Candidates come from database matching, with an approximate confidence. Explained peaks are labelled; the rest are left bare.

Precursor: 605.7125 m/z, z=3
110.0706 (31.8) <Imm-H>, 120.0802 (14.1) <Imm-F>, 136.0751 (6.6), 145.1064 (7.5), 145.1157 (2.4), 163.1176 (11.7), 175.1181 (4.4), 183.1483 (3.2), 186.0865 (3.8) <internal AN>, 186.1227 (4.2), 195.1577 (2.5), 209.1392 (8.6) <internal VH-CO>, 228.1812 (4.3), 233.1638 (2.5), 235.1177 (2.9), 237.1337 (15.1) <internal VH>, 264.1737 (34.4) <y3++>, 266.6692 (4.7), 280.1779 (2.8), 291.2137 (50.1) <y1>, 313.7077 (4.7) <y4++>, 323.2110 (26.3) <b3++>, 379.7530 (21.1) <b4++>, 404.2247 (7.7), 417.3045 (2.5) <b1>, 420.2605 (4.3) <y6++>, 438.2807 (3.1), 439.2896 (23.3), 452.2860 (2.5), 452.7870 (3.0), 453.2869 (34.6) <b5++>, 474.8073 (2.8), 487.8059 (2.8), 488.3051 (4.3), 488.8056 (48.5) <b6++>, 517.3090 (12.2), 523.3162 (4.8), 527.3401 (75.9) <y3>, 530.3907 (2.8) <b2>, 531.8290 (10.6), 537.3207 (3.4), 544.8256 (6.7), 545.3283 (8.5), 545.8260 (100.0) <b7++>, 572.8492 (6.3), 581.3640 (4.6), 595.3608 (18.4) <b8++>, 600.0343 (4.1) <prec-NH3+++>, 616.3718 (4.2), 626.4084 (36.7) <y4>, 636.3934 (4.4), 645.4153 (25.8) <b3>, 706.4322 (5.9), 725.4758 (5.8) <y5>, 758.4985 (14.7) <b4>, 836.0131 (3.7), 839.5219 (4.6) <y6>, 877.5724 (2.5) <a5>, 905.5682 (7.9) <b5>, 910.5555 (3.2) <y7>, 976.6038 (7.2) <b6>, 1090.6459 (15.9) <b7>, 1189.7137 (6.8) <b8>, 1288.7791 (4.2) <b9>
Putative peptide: (+144.10)-K(+144.10)LDLFANVVHVK(+144.10) (99%)
Mods: an iTRAQ 4-plex tag on the N-terminus, an iTRAQ 4-plex tag on K1 and an iTRAQ 4-plex tag on K12
Precursor error: +0.7 ppm
Backbone bonds with an ion: 10 of 11
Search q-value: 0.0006
Protein match: Isocitrate dehydrogenase [NAD] subunit beta, mitochondrial (IDH3B, O43837)
Stretches of unproven order: H10-V11

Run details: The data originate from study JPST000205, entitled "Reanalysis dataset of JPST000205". In terms of species, the sample is from Homo sapiens. Recorded for this sample: strain: HCT116; material: cells; health: colorectal cancer; itraq mix: metastatic clone (116, 117) vs non-metastatic parent clone (114, 115). Peptides were produced with trypsin as the protease. The instrument was LTQ Orbitrap Velos.